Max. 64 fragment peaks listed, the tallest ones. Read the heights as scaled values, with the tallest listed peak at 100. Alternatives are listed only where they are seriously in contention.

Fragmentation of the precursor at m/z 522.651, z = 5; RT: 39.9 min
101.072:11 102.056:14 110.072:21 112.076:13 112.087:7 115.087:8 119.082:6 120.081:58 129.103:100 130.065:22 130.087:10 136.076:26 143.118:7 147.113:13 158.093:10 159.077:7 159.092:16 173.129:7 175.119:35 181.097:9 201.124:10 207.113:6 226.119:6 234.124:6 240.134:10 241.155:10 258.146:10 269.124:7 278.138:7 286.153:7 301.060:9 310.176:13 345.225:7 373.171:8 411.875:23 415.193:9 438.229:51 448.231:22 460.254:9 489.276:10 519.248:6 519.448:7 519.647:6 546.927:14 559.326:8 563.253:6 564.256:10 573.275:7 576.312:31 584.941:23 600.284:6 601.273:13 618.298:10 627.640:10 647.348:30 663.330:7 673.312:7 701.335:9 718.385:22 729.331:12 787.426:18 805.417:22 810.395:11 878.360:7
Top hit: EREWQKNFEESRDGRVDSWR
Assignment confidence: almost certain
Other contenders: -
Formula: C111H165N37O37; Calculated mass: 2608.2167 Da; Backbone bonds with an ion: 11 of 19; Taxon: Homo sapiens; Neutral mass: 2608.219 Da; Residues whose order the peaks leave open: E1-R2, F8-E10, S11-D13, G14-V16, S18-W19
Labelled peaks:
  101.072 Q immonium
  102.056 a1
  112.087 R-NH3 immonium
  120.081 F immonium
  158.093 y1-NH3
  159.092 W immonium
  175.119 y1
  269.124 b2-NH3
  286.153 b2
  411.875 y10^3
  415.193 b3
  438.229 y7^2
  448.231 y3
  519.248 prec-NH3^5
  519.448 prec-NH3^5 13C
  519.647 prec-NH3^5 13C2
  546.927 y13^3
  563.253 y4
  573.275 a4
  584.941 y14^3
  601.273 b4
  627.640 y15^3
  673.312 y11-NH3^2
  701.335 a5
  729.331 b5

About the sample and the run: Species sampled: Homo sapiens. Conditions of this sample: material: peripheral blood mononuclear cells; treatment: untreated control; extract: nuclear proteins; method: Q Exactive LC-MS/MS. Peptides were generated by digestion with trypsin. Ions fragmented via HCD.